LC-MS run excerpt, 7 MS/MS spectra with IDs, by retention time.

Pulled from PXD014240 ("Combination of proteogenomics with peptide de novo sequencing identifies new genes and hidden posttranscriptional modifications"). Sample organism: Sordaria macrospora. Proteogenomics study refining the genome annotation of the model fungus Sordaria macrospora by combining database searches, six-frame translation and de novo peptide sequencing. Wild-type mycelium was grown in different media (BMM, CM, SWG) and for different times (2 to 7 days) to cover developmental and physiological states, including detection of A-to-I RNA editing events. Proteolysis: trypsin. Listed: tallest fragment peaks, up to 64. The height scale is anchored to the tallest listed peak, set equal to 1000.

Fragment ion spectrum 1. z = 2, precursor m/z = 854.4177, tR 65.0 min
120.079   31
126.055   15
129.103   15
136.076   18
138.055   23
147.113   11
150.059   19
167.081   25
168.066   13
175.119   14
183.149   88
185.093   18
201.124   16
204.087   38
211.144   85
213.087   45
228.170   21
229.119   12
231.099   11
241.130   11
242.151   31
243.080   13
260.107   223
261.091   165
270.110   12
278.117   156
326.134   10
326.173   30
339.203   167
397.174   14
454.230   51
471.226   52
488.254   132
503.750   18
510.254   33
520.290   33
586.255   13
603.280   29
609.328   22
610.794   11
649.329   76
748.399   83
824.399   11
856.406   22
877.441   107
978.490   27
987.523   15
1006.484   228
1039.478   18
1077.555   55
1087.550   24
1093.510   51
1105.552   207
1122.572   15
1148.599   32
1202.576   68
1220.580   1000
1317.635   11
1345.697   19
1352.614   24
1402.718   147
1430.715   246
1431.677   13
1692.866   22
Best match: TRYVEVEEVDPLQM
How sure: 99%
Next best: none found
Mods: none
Chemical formula: C74H118N18O26S
Theoretical neutral mass: 1706.8185 Da
What each peak is:
120.079   31 [?]
126.055   15 [?]
129.103   15 [?]
136.076   18 [Imm-Y]
138.055   23 [?]
147.113   11 [?]
150.059   19 [y_1]
167.081   25 [?]
168.066   13 [?]
175.119   14 [?]
183.149   88 [internal PL-CO]
185.093   18 [internal DP-CO]
201.124   16 [internal VE-CO]
204.087   38 [?]
211.144   85 [internal PL]
213.087   45 [internal DP]
228.170   21 [?]
229.119   12 [internal VE]
231.099   11 [?]
241.130   11 [b_2-NH3]
242.151   31 [internal LQ]
243.080   13 [?]
260.107   223 [y_2-H2O]
261.091   165 [y_2-NH3]
270.110   12 [?]
278.117   156 [y_2]
326.134   10 [?]
326.173   30 [internal DPL]
339.203   167 [internal PLQ]
397.174   14 [?]
454.230   51 [internal DPLQ]
471.226   52 [y_4-NH3]
488.254   132 [y_4]
503.750   18 [b_8++]
510.254   33 [?]
520.290   33 [b_4]
586.255   13 [y_5-NH3]
603.280   29 [y_5]
609.328   22 [?]
610.794   11 [b_10++]
649.329   76 [b_5]
748.399   83 [b_6]
824.399   11 [?]
856.406   22 [?]
877.441   107 [b_7]
978.490   27 [a_8]
987.523   15 [?]
1006.484   228 [b_8]
1039.478   18 [?]
1077.555   55 [a_9]
1087.550   24 [b_9-H2O]
1093.510   51 [?]
1105.552   207 [b_9]
1122.572   15 [?]
1148.599   32 [?]
1202.576   68 [b_10-H2O]
1220.580   1000 [b_10]
1317.635   11 [b_11]
1345.697   19 [?]
1352.614   24 [?]
1402.718   147 [a_12]
1430.715   246 [b_12]
1431.677   13 [?]
1692.866   22 [?]

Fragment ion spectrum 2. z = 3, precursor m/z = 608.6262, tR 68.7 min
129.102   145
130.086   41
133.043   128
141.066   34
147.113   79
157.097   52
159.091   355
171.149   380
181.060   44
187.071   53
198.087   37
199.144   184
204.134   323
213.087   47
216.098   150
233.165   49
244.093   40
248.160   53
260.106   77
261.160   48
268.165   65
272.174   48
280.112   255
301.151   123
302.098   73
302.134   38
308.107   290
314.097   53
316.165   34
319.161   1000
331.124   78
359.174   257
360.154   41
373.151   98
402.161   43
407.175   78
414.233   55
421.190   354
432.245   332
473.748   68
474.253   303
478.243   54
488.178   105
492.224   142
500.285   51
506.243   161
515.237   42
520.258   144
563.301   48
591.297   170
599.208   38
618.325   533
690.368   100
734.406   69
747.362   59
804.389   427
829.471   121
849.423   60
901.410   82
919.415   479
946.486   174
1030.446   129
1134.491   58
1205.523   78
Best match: VVC(cam)FLASQDGEWIN(deam)GK
How sure: 99%
Next best: none found
Mods: carbamidomethylation on C3 and deamidation on N14
Chemical formula: C81H122N20O26S
Theoretical neutral mass: 1822.8560 Da
What each peak is:
129.102   145 [y_1-H2O]
130.086   41 [y_1-NH3]
133.043   128 [Imm-C(cam)]
141.066   34 [?]
147.113   79 [y_1]
157.097   52 [?]
159.091   355 [Imm-W]
171.149   380 [a_2]
181.060   44 [?]
187.071   53 [internal GE]
198.087   37 [internal SQ-H2O]
199.144   184 [b_2]
204.134   323 [y_2]
213.087   47 [?]
216.098   150 [internal SQ]
233.165   49 [internal FL-CO]
244.093   40 [internal QD]
248.160   53 [?]
260.106   77 [internal VC(cam)]
261.160   48 [internal FL]
268.165   65 [?]
272.174   48 [?]
280.112   255 [internal C(cam)F-CO]
301.151   123 [y_5-NH3++]
302.098   73 [internal DGE]
302.134   38 [y_3-NH3]
308.107   290 [internal C(cam)F]
314.097   53 [?]
316.165   34 [?]
319.161   1000 [y_3]
331.124   78 [internal SQD]
359.174   257 [b_3]
360.154   41 [?]
373.151   98 [internal GEW]
402.161   43 [internal ASQD]
407.175   78 [internal VC(cam)F]
414.233   55 [y_4-H2O]
421.190   354 [internal C(cam)FL]
432.245   332 [y_4]
473.748   68 [?]
474.253   303 [?]
478.243   54 [?]
488.178   105 [internal DGEW]
492.224   142 [internal C(cam)FLA]
500.285   51 [?]
506.243   161 [b_4]
515.237   42 [y_9-H2O++]
520.258   144 [internal VC(cam)FL]
563.301   48 [?]
591.297   170 [?]
599.208   38 [?]
618.325   533 [y_5]
690.368   100 [b_6]
734.406   69 [?]
747.362   59 [y_6]
804.389   427 [y_7]
829.471   121 [?]
849.423   60 [?]
901.410   82 [y_8-H2O]
919.415   479 [y_8]
946.486   174 [?]
1030.446   129 [y_9-NH3]
1134.491   58 [?]
1205.523   78 [?]

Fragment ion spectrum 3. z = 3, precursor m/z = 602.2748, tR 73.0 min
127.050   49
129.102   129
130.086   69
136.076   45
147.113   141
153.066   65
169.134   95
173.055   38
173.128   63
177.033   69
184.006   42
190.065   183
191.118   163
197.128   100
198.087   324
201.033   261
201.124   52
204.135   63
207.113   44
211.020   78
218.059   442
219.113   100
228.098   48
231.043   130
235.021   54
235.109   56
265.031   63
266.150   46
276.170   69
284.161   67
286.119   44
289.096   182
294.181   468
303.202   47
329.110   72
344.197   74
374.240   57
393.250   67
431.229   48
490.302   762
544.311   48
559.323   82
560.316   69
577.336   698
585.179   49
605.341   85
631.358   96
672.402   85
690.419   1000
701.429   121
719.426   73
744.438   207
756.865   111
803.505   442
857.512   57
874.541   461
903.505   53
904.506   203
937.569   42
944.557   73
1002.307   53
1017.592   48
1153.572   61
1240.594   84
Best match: GC(cam)AFSC(gsh)AILSPVFK
How sure: 85%
Next best: none found
Mods: carbamidomethylation on C2 and glutathionylation on C6
Chemical formula: C78H121N19O24S3
Theoretical neutral mass: 1803.7994 Da
What each peak is:
127.050   49 [?]
129.102   129 [y_1-H2O]
130.086   69 [y_1-NH3]
136.076   45 [?]
147.113   141 [y_1]
153.066   65 [?]
169.134   95 [?]
173.055   38 [?]
173.128   63 [internal LS-CO]
177.033   69 [?]
184.006   42 [?]
190.065   183 [a_2]
191.118   163 [internal AF-CO]
197.128   100 [y_3++]
198.087   324 [?]
201.033   261 [?]
201.124   52 [internal LS]
204.135   63 [?]
207.113   44 [internal FS-CO]
211.020   78 [?]
218.059   442 [b_2]
219.113   100 [internal AF]
228.098   48 [?]
231.043   130 [?]
235.021   54 [?]
235.109   56 [internal FS]
265.031   63 [?]
266.150   46 [internal SPV-H2O]
276.170   69 [y_2-H2O]
284.161   67 [internal SPV]
286.119   44 [?]
289.096   182 [b_3]
294.181   468 [y_2]
303.202   47 [?]
329.110   72 [?]
344.197   74 [internal PVF]
374.240   57 [?]
393.250   67 [y_3]
431.229   48 [internal SPVF]
490.302   762 [y_4]
544.311   48 [?]
559.323   82 [y_5-H2O]
560.316   69 [?]
577.336   698 [y_5]
585.179   49 [?]
605.341   85 [?]
631.358   96 [?]
672.402   85 [y_6-H2O]
690.419   1000 [y_6]
701.429   121 [?]
719.426   73 [?]
744.438   207 [?]
756.865   111 [?]
803.505   442 [y_7]
857.512   57 [y_8-NH3]
874.541   461 [y_8]
903.505   53 [?]
904.506   203 [?]
937.569   42 [?]
944.557   73 [?]
1002.307   53 [b_7]
1017.592   48 [?]
1153.572   61 [?]
1240.594   84 [?]

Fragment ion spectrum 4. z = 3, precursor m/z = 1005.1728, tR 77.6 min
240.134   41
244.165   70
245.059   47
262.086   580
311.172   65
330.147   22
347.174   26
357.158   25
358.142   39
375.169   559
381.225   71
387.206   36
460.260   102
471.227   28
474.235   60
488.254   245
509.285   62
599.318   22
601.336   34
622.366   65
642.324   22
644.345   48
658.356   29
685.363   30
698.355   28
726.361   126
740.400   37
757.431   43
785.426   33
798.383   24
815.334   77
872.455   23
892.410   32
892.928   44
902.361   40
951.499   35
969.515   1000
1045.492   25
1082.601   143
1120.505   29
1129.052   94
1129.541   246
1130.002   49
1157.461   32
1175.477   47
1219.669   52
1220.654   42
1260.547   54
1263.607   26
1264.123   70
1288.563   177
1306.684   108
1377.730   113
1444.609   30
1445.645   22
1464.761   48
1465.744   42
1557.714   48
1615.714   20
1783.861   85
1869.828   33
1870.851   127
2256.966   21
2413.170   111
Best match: NM(ox)LIIGVPAAFSPAC(triox)SASHIPSYIQHPK
How sure: 85%
Next best: none found
Mods: oxidation on M2 and trioxidation on C15
Chemical formula: C134H209N35O40S2
Theoretical neutral mass: 3012.4837 Da
What each peak is:
240.134   41 [internal PAA]
244.165   70 [y_2]
245.059   47 [b_2-NH3]
262.086   580 [b_2]
311.172   65 [b_3-CH4SO]
330.147   22 [?]
347.174   26 [a_3]
357.158   25 [b_3-H2O]
358.142   39 [b_3-NH3]
375.169   559 [b_3]
381.225   71 [y_3]
387.206   36 [?]
460.260   102 [a_4]
471.227   28 [b_4-NH3]
474.235   60 [internal PAAFS]
488.254   245 [b_4]
509.285   62 [y_4]
599.318   22 [?]
601.336   34 [b_5]
622.366   65 [y_5]
642.324   22 [?]
644.345   48 [?]
658.356   29 [b_6]
685.363   30 [?]
698.355   28 [?]
726.361   126 [internal PSYIQH]
740.400   37 [b_7-NH3]
757.431   43 [b_7]
785.426   33 [y_6]
798.383   24 [?]
815.334   77 [?]
872.455   23 [y_7]
892.410   32 [y_16++]
892.928   44 [?]
902.361   40 [?]
951.499   35 [y_8-H2O]
969.515   1000 [y_8]
1045.492   25 [?]
1082.601   143 [y_9]
1120.505   29 [y_21-NH3++]
1129.052   94 [y_21++]
1129.541   246 [?]
1130.002   49 [?]
1157.461   32 [?]
1175.477   47 [?]
1219.669   52 [y_10]
1220.654   42 [?]
1260.547   54 [?]
1263.607   26 [y_24++]
1264.123   70 [?]
1288.563   177 [?]
1306.684   108 [y_11]
1377.730   113 [y_12]
1444.609   30 [?]
1445.645   22 [?]
1464.761   48 [y_13]
1465.744   42 [?]
1557.714   48 [?]
1615.714   20 [?]
1783.861   85 [y_16]
1869.828   33 [?]
1870.851   127 [y_17]
2256.966   21 [?]
2413.170   111 [y_23]

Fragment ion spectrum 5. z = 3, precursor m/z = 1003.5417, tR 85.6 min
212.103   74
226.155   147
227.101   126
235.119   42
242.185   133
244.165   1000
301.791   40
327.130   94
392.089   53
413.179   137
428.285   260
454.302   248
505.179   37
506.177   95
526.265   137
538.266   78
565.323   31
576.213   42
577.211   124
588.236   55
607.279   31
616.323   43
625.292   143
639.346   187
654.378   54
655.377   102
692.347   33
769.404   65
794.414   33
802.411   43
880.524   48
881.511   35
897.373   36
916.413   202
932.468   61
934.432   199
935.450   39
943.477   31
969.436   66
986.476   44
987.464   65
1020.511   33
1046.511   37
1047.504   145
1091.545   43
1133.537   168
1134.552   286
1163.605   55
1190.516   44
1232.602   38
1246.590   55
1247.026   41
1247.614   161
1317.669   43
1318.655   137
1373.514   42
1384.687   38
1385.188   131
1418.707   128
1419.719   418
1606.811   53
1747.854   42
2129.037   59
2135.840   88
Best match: KIPEWLLPHFAASVTALSNYDAEPIPK as its M+1 isotope
How sure: 90%
Next best: none found
Mods: none
Chemical formula: C142H215N33O39
Theoretical neutral mass: 3006.5855 Da
What each peak is:
212.103   74 [?]
226.155   147 [y_2-H2O]
227.101   126 [?]
235.119   42 [?]
242.185   133 [b_2]
244.165   1000 [y_2]
301.791   40 [?]
327.130   94 [?]
392.089   53 [?]
413.179   137 [internal PEW]
428.285   260 [?]
454.302   248 [y_4]
505.179   37 [?]
506.177   95 [?]
526.265   137 [internal IPEW]
538.266   78 [?]
565.323   31 [?]
576.213   42 [?]
577.211   124 [?]
588.236   55 [?]
607.279   31 [?]
616.323   43 [?]
625.292   143 [?]
639.346   187 [internal PEWLL]
654.378   54 [y_6]
655.377   102 [y_6 isotope]
692.347   33 [?]
769.404   65 [y_7]
794.414   33 [?]
802.411   43 [?]
880.524   48 [b_7]
881.511   35 [?]
897.373   36 [?]
916.413   202 [?]
932.468   61 [y_8]
934.432   199 [?]
935.450   39 [?]
943.477   31 [?]
969.436   66 [?]
986.476   44 [?]
987.464   65 [?]
1020.511   33 [?]
1046.511   37 [y_9]
1047.504   145 [?]
1091.545   43 [?]
1133.537   168 [y_10]
1134.552   286 [?]
1163.605   55 [?]
1190.516   44 [?]
1232.602   38 [?]
1246.590   55 [?]
1247.026   41 [?]
1247.614   161 [?]
1317.669   43 [y_12]
1318.655   137 [?]
1373.514   42 [?]
1384.687   38 [?]
1385.188   131 [?]
1418.707   128 [y_13]
1419.719   418 [y_13 isotope]
1606.811   53 [?]
1747.854   42 [?]
2129.037   59 [?]
2135.840   88 [?]

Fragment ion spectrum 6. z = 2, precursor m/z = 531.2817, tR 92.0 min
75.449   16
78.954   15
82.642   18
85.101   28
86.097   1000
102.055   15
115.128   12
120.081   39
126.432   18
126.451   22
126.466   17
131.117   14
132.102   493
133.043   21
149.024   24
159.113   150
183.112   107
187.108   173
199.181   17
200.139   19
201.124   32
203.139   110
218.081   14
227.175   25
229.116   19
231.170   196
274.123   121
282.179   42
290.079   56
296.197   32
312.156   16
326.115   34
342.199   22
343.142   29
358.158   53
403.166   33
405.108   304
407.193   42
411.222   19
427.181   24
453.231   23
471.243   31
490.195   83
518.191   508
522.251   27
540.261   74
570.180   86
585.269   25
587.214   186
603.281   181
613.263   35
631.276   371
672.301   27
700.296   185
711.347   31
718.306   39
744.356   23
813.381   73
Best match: IC(cam)EDILSVL
How sure: 99%
Next best: none found
Mods: carbamidomethylation on C2
Chemical formula: C46H80N10O16S
Theoretical neutral mass: 1060.5474 Da
What each peak is:
75.449   16 [?]
78.954   15 [?]
82.642   18 [?]
85.101   28 [?]
86.097   1000 [Imm-L/I]
102.055   15 [Imm-E]
115.128   12 [?]
120.081   39 [?]
126.432   18 [?]
126.451   22 [?]
126.466   17 [?]
131.117   14 [?]
132.102   493 [y_1]
133.043   21 [Imm-C(cam)]
149.024   24 [?]
159.113   150 [internal SV-CO]
183.112   107 [internal LS-H2O]
187.108   173 [internal SV]
199.181   17 [internal IL-CO]
200.139   19 [?]
201.124   32 [internal LS]
203.139   110 [?]
218.081   14 [?]
227.175   25 [internal IL]
229.116   19 [internal DI]
231.170   196 [y_2]
274.123   121 [b_2]
282.179   42 [?]
290.079   56 [internal C(cam)E]
296.197   32 [?]
312.156   16 [?]
326.115   34 [?]
342.199   22 [?]
343.142   29 [?]
358.158   53 [internal EDI]
403.166   33 [b_3]
405.108   304 [internal C(cam)ED]
407.193   42 [?]
411.222   19 [?]
427.181   24 [?]
453.231   23 [?]
471.243   31 [internal EDIL]
490.195   83 [a_4]
518.191   508 [b_4]
522.251   27 [?]
540.261   74 [?]
570.180   86 [?]
585.269   25 [?]
587.214   186 [?]
603.281   181 [a_5]
613.263   35 [b_5-H2O]
631.276   371 [b_5]
672.301   27 [?]
700.296   185 [?]
711.347   31 [?]
718.306   39 [?]
744.356   23 [b_6]
813.381   73 [b_7-H2O]

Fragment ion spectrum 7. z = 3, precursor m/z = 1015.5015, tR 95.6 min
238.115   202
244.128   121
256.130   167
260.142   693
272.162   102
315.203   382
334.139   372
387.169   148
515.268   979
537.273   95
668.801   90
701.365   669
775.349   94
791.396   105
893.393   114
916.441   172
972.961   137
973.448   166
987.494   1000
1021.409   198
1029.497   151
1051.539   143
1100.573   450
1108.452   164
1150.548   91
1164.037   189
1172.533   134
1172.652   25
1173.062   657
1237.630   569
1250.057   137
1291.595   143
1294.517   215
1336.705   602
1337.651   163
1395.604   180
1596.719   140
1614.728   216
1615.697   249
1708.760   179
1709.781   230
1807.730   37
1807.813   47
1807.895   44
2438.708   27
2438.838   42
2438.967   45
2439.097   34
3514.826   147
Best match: GFEWDKEESWTSLIVHLATNPGTMKPA
How sure: 90%
Next best: none found
Mods: none
Chemical formula: C138H206N34O42S
Theoretical neutral mass: 3043.4750 Da
What each peak is:
238.115   202 [?]
244.128   121 [internal DK]
256.130   167 [internal PGT]
260.142   693 [internal MK]
272.162   102 [?]
315.203   382 [y_3]
334.139   372 [b_3]
387.169   148 [internal PGTM]
515.268   979 [?]
537.273   95 [?]
668.801   90 [?]
701.365   669 [y_7]
775.349   94 [?]
791.396   105 [?]
893.393   114 [?]
916.441   172 [y_9]
972.961   137 [b_16++]
973.448   166 [?]
987.494   1000 [y_10]
1021.409   198 [b_8]
1029.497   151 [b_17++]
1051.539   143 [?]
1100.573   450 [y_11]
1108.452   164 [b_9]
1150.548   91 [?]
1164.037   189 [b_20-NH3++]
1172.533   134 [?]
1172.652   25 [?]
1173.062   657 [?]
1237.630   569 [y_12]
1250.057   137 [?]
1291.595   143 [b_23-NH3++]
1294.517   215 [b_10]
1336.705   602 [y_13]
1337.651   163 [?]
1395.604   180 [b_11]
1596.719   140 [?]
1614.728   216 [?]
1615.697   249 [?]
1708.760   179 [b_14]
1709.781   230 [?]
1807.730   37 [?]
1807.813   47 [?]
1807.895   44 [?]
2438.708   27 [?]
2438.838   42 [?]
2438.967   45 [?]
2439.097   34 [?]
3514.826   147 [?]